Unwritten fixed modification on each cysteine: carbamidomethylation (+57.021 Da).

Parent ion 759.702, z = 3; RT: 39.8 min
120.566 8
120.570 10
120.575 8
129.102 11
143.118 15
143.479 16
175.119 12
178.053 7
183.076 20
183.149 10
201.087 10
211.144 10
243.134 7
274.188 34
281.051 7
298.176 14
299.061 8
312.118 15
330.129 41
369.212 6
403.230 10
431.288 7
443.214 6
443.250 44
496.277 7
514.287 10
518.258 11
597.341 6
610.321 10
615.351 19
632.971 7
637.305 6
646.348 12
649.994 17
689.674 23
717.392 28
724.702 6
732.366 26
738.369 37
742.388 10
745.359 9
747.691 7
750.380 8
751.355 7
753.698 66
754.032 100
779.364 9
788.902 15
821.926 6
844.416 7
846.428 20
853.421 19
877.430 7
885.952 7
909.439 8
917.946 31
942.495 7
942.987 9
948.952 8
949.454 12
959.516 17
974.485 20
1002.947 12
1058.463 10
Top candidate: (+42.01)-TGELEENKDIM(+15.99)LEAKDEVR (highly likely, 85%)
Monoisotopic mass: 2276.0842 Da | Share of listed intensity explained: 60% | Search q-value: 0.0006 | Taxon: Caenorhabditis elegans
Interpreted peaks: 175.119 (y1); 183.076 (b2-H2O); 201.087 (b2); 243.134 (int EL); 274.188 (y2); 312.118 (b3-H2O); 330.129 (b3); 403.230 (y3); 443.214 (b4); 518.258 (y4); 610.321 (y10++); 646.348 (y5); 649.994 (y16+++); 717.392 (y6); 738.369 (parent-CH4SO+++); 753.698 (parent-H2O+++); 754.032 (parent-NH3+++); 788.902 (y13++); 844.416 (y14-H2O++); 846.428 (y7); 853.421 (y14++); 885.952 (y15-CH4SO++); 909.439 (y15-NH3++); 917.946 (y15++); 942.495 (y8-NH3); 959.516 (y8); 974.485 (y16++); 1058.463 (b9)

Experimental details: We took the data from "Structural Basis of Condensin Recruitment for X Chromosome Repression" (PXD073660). Origin (species): Caenorhabditis elegans. The study asks how the C. elegans dosage compensation condensin IDC is recruited to the X chromosomes and identifies SDC-3 as an adaptor binding the DPY-27 elbow. Purified recombinant condensin IDC subcomplexes and SDC-3 fragments were cross-linked with BS3 and analysed by cross-linking mass spectrometry to support cryo-EM structural modelling. Proteins were proteolysed with trypsin. The measurements were made on Orbitrap Ascend.